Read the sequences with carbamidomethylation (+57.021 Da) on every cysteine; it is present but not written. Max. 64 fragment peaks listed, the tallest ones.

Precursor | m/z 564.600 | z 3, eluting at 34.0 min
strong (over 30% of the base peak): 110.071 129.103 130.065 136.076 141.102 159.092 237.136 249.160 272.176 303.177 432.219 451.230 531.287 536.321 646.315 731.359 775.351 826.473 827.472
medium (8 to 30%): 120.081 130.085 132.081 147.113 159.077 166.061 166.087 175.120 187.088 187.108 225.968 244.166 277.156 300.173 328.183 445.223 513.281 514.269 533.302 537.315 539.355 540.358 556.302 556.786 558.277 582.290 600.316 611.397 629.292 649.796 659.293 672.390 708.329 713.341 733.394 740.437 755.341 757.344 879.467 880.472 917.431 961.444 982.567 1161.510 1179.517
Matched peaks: y5 at 646.32 | immonium Y at 136.08 | immonium W at 159.09 | y3 at 432.22 | a2 at 249.16 | y6 at 775.35 | y4 at 531.29 | y2 at 303.18 | immonium H at 110.07 | b6 at 731.36 | int VH at 237.14 | b7 at 917.43 | b9 at 1161.51 | y1 at 175.12 | b6-H2O at 713.34 | b5 at 600.32 | y7 at 961.44 | y9 at 1179.52 | y11^2 at 708.33 | y6-H2O at 757.34 | b2 at 277.16 | b4 at 513.28 | y5-NH3 at 629.29 | y4-NH3 at 514.27
Suggested sequence: YIVHSMWEDVEQR
Match confidence: 0.99
Other contenders: none
Modified residues: none; Matched intensity: 50%; Measured neutral mass: 1690.778 Da; Residues the ladder does not order: Y1-I2, V3-H4

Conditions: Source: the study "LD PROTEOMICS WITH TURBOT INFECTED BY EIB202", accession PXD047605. Sample: Scophthalmus maximus. Conditions of this sample: material: liver lipid droplets; time: 48 hours post-injection; treatment: PBS injection (control). Peptides were generated by digestion with trypsin. MS instrument: Q Exactive HF | fragmentation: HCD.